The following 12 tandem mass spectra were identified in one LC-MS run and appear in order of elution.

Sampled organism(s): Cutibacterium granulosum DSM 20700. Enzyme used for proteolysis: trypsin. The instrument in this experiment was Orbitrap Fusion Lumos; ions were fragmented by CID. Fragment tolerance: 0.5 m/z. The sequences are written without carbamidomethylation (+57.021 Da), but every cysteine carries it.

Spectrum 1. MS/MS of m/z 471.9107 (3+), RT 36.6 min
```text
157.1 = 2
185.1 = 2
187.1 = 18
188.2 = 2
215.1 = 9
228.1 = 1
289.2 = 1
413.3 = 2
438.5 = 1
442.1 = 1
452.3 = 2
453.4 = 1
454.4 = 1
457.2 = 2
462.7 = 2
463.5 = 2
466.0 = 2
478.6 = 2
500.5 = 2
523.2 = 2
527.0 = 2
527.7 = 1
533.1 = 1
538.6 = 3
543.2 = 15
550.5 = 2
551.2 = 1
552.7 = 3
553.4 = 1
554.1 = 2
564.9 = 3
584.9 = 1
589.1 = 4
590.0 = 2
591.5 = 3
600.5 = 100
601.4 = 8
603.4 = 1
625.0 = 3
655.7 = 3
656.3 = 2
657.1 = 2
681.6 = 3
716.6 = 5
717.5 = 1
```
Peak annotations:
187.1: a2
215.1: b2
500.5: y8++
564.9: y9++
591.5: y10-H2O++
600.5: y10++
Match: TIAENLEMIHSR (0.90)
Calculated monoisotopic mass: 1412.7082 Da; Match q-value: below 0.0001

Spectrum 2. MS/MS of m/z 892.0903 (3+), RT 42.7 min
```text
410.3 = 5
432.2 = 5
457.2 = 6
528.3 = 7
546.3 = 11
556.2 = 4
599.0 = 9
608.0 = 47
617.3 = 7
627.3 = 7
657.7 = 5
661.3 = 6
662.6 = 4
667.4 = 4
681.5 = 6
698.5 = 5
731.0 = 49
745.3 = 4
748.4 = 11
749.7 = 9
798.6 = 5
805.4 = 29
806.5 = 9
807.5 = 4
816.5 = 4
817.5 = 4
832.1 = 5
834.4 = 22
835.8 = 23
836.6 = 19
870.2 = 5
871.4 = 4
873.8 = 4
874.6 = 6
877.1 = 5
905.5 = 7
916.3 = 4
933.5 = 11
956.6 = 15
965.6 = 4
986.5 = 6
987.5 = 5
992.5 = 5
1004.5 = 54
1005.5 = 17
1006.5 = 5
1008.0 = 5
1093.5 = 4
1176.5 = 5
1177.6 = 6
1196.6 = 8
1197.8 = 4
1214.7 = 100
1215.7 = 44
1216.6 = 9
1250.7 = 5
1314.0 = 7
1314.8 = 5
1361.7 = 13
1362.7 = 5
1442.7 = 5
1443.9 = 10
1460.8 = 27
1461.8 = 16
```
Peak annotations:
528.3: y6-H2O
546.3: y6
608.0: y13++
617.3: b16++
661.3: y7
681.5: b17++
731.0: b18++
745.3: b10-H2O
748.4: y8
749.7: y16++
805.4: y9
806.5: y9 13C
834.4: b11
835.8: b20++ or y18++
905.5: b12
933.5: y10
956.6: y21++
1004.5: y11 or b13
1093.5: b26++
1176.5: b15
1196.6: y13-H2O
1197.8: y13-H2O 13C
1214.7: y13
1215.7: y13 13C
1250.7: b30++
1361.7: b17
1362.7: b17 13C
1442.7: b18-H2O
1460.8: b18
1461.8: b18 13C
Match: MSGGSSGGAAAAVGDGQVPIAQGSDGGGSIR (0.90)
Calculated monoisotopic mass: 2673.2413 Da; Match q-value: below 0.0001

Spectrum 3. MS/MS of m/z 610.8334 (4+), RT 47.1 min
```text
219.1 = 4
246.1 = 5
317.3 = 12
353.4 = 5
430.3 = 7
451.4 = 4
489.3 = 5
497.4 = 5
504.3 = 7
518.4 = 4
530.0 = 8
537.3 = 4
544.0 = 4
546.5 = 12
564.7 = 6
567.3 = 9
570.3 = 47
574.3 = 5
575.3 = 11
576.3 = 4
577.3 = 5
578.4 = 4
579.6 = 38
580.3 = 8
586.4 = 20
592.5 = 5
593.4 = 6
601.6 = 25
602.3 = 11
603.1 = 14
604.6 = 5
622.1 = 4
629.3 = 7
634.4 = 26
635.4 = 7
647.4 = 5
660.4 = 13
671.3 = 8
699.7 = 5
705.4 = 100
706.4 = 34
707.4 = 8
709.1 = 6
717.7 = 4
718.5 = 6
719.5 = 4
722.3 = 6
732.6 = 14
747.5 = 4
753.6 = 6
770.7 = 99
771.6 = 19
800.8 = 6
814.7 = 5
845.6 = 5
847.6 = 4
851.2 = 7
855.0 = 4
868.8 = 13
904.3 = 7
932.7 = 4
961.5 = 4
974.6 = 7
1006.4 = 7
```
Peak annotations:
246.1: y2
317.3: y3
430.3: y4
546.5: b15+++
577.3: y5
579.6: b16+++
603.1: b17+++
634.4: y6
635.4: y6 13C
705.4: y7
706.4: y7 13C
732.6: b21+++
770.7: b14++
868.8: b16++
932.7: b18++
Match: KADLVYTSSPHLLNPVAGM[Oxidation]IAAR (0.99)
Calculated monoisotopic mass: 2439.2944 Da; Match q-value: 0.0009

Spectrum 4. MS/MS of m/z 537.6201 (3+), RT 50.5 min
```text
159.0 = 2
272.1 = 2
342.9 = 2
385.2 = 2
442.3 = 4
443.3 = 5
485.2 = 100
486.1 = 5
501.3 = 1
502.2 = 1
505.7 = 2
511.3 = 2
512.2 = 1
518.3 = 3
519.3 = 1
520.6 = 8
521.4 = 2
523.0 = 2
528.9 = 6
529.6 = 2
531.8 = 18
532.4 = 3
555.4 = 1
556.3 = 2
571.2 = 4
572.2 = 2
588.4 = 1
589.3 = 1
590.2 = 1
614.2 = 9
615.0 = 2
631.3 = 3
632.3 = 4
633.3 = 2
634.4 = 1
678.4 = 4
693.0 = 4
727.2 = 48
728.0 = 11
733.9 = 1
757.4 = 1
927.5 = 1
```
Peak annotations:
342.9: y6++
485.2: y12+++
531.8: precursor-H2O+++
571.2: b5
572.2: b5 13C
614.2: y10++
678.4: y11++
727.2: y12++
Match: GTPEWWVANIKPGR (0.90)
Calculated monoisotopic mass: 1609.8365 Da; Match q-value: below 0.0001

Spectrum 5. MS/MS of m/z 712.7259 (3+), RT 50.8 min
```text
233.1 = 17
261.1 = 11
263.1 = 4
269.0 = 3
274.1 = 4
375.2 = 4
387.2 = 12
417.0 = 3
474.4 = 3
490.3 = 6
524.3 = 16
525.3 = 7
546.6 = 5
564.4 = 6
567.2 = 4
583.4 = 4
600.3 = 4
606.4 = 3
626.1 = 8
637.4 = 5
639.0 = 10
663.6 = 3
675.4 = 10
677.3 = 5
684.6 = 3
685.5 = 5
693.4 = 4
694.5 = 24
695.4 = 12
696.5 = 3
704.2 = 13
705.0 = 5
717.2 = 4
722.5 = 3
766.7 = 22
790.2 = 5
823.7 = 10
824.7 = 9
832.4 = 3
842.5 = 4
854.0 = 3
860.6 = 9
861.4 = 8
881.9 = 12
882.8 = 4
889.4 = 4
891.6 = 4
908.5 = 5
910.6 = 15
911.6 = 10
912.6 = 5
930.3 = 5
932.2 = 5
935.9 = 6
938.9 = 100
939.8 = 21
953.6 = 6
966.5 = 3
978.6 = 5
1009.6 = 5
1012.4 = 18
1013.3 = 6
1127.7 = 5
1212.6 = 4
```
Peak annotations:
233.1: a2
261.1: b2
274.1: y2
375.2: b3
387.2: y3
490.3: b4
524.3: y4
525.3: y4 13C
564.4: b10++
637.4: y5
639.0: y12++
675.4: y18+++
694.5: y6
695.4: y6 13C
704.2: b6
705.0: b6 13C
717.2: y13++
766.7: y14++
823.7: y7 or y15++
842.5: b7-H2O
860.6: b7
881.9: y16++
910.6: y8
911.6: y8 13C
932.2: b17++
938.9: y17++
1009.6: y9
1012.4: y18++
1127.7: b10
Match: IFNDDVRPGLVSEGIHIVR (0.99)
Calculated monoisotopic mass: 2135.1487 Da; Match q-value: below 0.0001

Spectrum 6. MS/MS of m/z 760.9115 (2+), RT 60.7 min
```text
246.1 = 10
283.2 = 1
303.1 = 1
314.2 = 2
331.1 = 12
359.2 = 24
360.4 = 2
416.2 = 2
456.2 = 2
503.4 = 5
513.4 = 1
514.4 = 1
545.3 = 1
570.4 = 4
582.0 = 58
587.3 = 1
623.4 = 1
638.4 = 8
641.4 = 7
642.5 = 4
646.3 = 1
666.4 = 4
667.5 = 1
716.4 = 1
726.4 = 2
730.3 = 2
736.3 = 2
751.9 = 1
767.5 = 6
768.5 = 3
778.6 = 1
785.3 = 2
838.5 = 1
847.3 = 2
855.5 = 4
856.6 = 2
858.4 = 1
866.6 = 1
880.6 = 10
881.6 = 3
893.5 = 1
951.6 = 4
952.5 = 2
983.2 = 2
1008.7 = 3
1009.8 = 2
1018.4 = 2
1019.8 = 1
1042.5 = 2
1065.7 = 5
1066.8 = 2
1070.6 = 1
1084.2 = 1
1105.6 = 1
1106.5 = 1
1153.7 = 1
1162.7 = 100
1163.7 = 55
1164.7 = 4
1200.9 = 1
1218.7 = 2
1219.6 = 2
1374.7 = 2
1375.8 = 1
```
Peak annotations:
246.1: b3
359.2: b4
360.4: b4 13C
503.4: y5
570.4: b7
582.0: y12++
638.4: y13++
641.4: b8
642.5: b8 13C
666.4: y6
667.5: y6 13C
726.4: a9
736.3: b9-H2O
767.5: y7
768.5: y7 13C
855.5: b10
856.6: b10 13C
880.6: y8
881.6: y8 13C
951.6: y9
952.5: y9 13C
1008.7: y10
1009.8: y10 13C
1065.7: y11
1066.8: y11 13C
1162.7: y12
1163.7: y12 13C
1374.7: b15
1375.8: b15 13C
Match: GGMLPGGALTYSLGVK (0.99)
Calculated monoisotopic mass: 1519.8069 Da; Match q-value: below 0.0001

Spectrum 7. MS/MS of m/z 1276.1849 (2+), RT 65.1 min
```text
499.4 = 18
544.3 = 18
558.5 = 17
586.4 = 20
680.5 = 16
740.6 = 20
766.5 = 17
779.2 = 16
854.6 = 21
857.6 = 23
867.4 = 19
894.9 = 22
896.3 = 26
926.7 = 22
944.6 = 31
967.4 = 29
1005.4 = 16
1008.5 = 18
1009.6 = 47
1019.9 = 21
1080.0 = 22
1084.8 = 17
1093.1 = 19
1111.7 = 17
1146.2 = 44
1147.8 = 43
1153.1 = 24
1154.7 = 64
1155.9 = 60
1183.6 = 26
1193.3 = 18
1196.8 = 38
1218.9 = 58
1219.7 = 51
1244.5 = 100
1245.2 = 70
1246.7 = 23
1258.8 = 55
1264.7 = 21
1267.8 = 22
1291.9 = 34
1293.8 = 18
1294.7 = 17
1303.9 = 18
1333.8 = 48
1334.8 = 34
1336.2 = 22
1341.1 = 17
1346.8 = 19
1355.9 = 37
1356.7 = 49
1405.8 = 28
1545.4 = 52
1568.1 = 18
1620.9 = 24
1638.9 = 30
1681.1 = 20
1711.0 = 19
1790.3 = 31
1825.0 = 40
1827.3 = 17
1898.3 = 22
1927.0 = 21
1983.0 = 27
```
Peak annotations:
766.5: b9-H2O
1008.5: y9
1183.6: y23++
1196.8: b13
1218.9: y11
1219.7: y11 13C
1333.8: b14
1334.8: b14 13C
1355.9: y12
1568.1: y14
1620.9: y15-H2O
1638.9: y15
1825.0: b19
1983.0: y19
Match: ADIVVAGGTEAVIHPLPLAAFSQM[Oxidation]K (0.90)
Calculated monoisotopic mass: 2550.3516 Da; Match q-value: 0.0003

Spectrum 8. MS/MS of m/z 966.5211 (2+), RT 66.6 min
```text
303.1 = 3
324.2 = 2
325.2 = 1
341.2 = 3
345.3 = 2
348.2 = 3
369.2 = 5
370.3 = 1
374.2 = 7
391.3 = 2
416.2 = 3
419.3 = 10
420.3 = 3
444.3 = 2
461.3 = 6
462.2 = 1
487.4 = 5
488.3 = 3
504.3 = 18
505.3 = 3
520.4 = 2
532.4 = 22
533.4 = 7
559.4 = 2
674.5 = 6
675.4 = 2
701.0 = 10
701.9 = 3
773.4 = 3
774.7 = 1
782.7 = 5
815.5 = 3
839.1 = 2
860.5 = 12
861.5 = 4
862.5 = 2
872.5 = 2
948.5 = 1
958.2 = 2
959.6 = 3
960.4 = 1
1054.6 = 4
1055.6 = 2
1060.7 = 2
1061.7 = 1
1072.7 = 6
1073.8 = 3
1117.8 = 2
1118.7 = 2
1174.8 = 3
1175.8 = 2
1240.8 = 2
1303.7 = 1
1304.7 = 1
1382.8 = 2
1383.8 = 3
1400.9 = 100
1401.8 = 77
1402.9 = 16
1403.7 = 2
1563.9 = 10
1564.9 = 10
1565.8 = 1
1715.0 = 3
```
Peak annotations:
341.2: a4
369.2: b4
370.3: b4 13C
444.3: y4
504.3: a5
532.4: b5
533.4: b5 13C
674.5: y6
675.4: y6 13C
701.0: y14++
782.7: y15++
815.5: b8
839.1: y16++
860.5: y8
861.5: y8 13C
959.6: y9
1054.6: b11-H2O
1072.7: b11
1073.8: b11 13C
1117.8: y11
1118.7: y11 13C
1174.8: y12
1175.8: y12 13C
1240.8: b13-H2O
1382.8: y14-H2O
1383.8: y14-NH3
1400.9: y14
1401.8: y14 13C
1563.9: y15
1564.9: y15 13C
1715.0: b17
Match: LAALYPEGGTVSVDDLIAK (0.99)
Calculated monoisotopic mass: 1931.0252 Da; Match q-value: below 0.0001

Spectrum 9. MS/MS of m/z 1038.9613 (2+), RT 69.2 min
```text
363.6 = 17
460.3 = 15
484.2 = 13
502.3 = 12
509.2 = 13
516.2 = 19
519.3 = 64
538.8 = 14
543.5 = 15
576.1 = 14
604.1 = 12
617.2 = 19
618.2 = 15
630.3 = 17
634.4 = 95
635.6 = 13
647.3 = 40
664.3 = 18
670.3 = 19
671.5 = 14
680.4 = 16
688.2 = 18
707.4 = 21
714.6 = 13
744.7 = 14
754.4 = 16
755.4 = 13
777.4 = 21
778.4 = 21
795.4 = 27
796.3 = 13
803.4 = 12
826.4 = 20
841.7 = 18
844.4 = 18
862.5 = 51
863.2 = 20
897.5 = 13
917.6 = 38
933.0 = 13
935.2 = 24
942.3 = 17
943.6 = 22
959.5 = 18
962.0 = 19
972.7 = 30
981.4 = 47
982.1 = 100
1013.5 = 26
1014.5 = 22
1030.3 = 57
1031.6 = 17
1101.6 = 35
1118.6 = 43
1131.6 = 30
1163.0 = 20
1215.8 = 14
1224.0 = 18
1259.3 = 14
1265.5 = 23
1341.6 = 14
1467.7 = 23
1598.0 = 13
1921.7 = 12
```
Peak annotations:
502.3: y4-NH3
519.3: y4
634.4: y5
647.3: b6-NH3
664.3: b6
707.4: y12++
777.4: b7-H2O
795.4: b7
796.3: b7 13C
862.5: y7
959.5: y8-H2O
981.4: y17++
1013.5: b9
1030.3: precursor-H2O++
1118.6: y10-NH3
1467.7: y13-NH3
Match: DMQAFAMFASDLDDTSRR (0.90)
Calculated monoisotopic mass: 2075.9041 Da; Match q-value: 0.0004

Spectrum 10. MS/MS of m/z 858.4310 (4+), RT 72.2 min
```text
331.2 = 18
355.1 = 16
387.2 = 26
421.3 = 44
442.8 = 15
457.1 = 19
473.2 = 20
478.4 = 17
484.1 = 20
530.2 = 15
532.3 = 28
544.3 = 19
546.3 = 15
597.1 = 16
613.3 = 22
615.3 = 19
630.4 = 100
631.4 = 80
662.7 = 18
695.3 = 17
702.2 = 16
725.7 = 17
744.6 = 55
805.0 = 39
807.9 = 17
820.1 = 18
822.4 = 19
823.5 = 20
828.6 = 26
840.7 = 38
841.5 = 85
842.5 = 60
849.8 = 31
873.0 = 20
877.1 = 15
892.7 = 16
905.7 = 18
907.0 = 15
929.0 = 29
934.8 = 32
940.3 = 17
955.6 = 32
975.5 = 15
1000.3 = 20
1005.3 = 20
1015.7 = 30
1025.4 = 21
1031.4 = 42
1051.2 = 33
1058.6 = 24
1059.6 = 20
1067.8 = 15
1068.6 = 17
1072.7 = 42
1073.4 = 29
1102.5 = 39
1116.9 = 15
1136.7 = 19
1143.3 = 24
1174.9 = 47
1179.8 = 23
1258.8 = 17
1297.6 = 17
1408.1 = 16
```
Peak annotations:
421.3: b4-H2O or y7++
478.4: y8++ or b5-H2O
532.3: y4
631.4: y5
744.6: y6
822.4: y15++
841.5: y7
955.6: y8
1102.5: b22++
1174.9: b24++
1179.8: y23-H2O++
Match: IVEPGVVDDMGGPASIHIGMLDGSQNPIVDEIR (0.90)
Calculated monoisotopic mass: 3429.6908 Da; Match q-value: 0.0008

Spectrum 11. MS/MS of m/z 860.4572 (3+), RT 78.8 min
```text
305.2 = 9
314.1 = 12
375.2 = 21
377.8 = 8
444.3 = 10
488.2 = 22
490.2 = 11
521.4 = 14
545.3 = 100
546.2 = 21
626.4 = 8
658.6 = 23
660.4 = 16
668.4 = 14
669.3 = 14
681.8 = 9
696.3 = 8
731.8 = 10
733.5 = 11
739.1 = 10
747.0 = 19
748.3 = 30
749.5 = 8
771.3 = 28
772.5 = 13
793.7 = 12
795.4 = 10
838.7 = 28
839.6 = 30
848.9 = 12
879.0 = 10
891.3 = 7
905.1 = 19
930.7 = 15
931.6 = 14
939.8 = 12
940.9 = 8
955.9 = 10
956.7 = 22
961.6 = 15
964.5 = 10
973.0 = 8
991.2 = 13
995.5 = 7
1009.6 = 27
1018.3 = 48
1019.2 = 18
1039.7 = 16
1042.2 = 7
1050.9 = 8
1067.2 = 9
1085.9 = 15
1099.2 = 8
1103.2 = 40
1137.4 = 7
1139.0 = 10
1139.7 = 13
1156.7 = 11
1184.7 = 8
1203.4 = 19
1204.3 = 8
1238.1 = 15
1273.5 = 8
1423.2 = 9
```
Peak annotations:
375.2: y3
488.2: y4
545.3: y5
546.2: y5 13C
658.6: y6
748.3: b13++ or y14-H2O++
771.3: y7
772.5: y7 13C
905.1: b16++
956.7: y9
961.6: b17++
1018.3: b18++
1085.9: y10
1103.2: b20++
1139.0: b21++
1139.7: a10
1184.7: y11
1203.4: b22++
Match: GQYWIHPALTEVVENALLGLAER (0.90)
Calculated monoisotopic mass: 2578.3544 Da; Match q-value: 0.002

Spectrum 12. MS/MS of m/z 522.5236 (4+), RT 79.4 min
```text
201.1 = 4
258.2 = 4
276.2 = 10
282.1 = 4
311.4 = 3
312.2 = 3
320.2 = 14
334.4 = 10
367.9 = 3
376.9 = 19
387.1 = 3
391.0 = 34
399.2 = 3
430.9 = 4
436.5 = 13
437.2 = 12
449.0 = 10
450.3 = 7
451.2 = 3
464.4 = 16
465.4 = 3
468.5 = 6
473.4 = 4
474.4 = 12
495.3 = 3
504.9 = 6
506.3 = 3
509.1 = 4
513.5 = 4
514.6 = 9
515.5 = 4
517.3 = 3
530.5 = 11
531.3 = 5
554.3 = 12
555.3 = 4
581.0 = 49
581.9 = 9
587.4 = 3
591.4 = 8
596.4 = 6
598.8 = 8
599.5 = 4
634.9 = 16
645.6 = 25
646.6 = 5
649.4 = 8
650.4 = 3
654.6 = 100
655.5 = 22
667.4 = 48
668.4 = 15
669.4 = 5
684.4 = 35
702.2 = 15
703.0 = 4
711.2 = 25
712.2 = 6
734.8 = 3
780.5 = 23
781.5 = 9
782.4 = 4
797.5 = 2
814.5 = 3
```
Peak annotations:
258.2: y2-H2O
276.2: y2
334.4: b6++
391.0: b7++
449.0: y8++
464.4: b8++
474.4: y12+++
530.5: y9++
554.3: b5
555.3: b5 13C
581.0: y10++
596.4: b10++
645.6: y11-H2O++
649.4: b6-H2O
650.4: b6-H2O 13C
654.6: y11++
667.4: b6
668.4: b6 13C
711.2: y12++
780.5: b7
781.5: b7 13C
Match: MHDGLLLFTYLHLAADEK (0.99)
Calculated monoisotopic mass: 2086.0557 Da; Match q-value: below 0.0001